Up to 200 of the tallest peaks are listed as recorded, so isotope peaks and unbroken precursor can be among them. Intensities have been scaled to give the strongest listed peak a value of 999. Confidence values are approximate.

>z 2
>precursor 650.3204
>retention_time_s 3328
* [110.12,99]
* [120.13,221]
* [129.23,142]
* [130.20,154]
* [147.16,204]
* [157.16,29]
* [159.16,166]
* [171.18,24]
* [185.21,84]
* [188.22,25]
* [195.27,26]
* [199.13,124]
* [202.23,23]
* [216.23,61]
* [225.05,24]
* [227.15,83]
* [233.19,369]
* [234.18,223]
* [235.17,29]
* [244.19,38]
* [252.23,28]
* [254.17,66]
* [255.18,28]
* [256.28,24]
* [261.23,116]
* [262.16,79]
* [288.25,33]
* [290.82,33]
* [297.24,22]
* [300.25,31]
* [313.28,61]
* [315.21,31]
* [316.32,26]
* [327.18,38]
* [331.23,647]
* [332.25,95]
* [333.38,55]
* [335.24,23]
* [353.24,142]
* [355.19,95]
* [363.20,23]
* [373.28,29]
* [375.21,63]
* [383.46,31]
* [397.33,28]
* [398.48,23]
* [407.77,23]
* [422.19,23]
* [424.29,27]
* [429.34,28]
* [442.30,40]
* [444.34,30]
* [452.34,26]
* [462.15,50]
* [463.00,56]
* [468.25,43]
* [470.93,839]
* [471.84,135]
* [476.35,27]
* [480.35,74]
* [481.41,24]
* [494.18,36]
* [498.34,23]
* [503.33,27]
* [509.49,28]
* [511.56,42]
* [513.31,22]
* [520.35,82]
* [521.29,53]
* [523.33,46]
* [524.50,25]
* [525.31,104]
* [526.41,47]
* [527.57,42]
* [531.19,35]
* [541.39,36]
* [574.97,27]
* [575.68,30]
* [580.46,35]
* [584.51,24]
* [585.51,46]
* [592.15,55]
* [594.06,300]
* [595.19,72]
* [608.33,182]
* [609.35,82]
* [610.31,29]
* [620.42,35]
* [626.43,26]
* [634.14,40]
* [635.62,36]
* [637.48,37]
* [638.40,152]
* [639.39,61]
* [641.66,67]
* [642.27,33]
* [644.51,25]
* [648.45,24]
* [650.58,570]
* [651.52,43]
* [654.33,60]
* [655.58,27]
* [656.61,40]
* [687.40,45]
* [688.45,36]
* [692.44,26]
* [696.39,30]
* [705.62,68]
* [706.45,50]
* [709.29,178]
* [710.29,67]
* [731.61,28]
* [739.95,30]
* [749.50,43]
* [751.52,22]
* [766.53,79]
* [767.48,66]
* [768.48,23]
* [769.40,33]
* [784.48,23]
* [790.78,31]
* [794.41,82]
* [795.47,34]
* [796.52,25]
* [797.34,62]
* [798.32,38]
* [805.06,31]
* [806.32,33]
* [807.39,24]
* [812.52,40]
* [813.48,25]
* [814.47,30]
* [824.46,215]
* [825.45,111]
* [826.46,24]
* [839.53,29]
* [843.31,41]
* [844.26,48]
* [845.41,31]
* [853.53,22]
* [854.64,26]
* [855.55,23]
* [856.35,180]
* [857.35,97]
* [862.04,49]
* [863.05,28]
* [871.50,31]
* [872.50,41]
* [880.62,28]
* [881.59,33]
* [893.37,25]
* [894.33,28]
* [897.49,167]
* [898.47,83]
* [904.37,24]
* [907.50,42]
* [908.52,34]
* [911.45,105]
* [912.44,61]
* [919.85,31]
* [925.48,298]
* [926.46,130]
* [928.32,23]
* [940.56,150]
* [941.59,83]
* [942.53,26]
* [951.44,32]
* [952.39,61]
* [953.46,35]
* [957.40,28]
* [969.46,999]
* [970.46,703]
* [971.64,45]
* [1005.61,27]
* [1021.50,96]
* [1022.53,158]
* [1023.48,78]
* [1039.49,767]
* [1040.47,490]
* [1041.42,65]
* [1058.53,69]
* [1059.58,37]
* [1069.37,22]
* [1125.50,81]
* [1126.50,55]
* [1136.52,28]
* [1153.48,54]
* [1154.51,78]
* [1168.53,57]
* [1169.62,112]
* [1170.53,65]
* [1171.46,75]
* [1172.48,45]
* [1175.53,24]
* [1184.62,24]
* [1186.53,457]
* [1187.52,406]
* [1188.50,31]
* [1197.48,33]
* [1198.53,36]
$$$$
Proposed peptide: IFNTWLGDPSK, carrying a sodium ion in place of a proton (+21.982 Da) at an undetermined site (90%)
Source protein: 4-aminobutyrate aminotransferase, mitochondrial (ABAT, P80404) | Observed mass: 1298.626 Da
Explained peaks:
147.16,y1 +K
234.18,y2 +S
331.23,y3 +P
468.25,y4 +D[+21.9819]
525.31,y5 +G
638.40,y6 +L
824.46,y7 +W
925.48,y8 +T
1039.49,y9 +N
520.35,y9^2
1186.53,y10 +F
594.06,y10^2
261.23,b2 +IF
375.21,b3 +N
476.35,b4 +T
969.46,b8
1153.48,b10 +PS
130.20,y1-NH3
907.50,y8-H2O
1021.50,y9-H2O
1022.53,y9-NH3
1168.53,y10-H2O
1169.62,y10-NH3
814.47,b7-H2O
951.44,b8-H2O
1136.52,b10-NH3
233.19,a2
120.13,F immonium
159.16,W immonium
526.41,y5 13C
639.39,y6 13C
825.45,y7 13C
926.46,y8 13C
970.46,b8 13C
1023.48,y9-NH3 13C
1040.47,y9 13C
1170.53,y10-NH3 13C
1187.52,y10 13C

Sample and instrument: Material from Homo sapiens was analysed. Protease used: trypsin. Run on Orbitrap Fusion, fragmented with HCD. Fragment masses are of low resolution, good to about 0.5 m/z.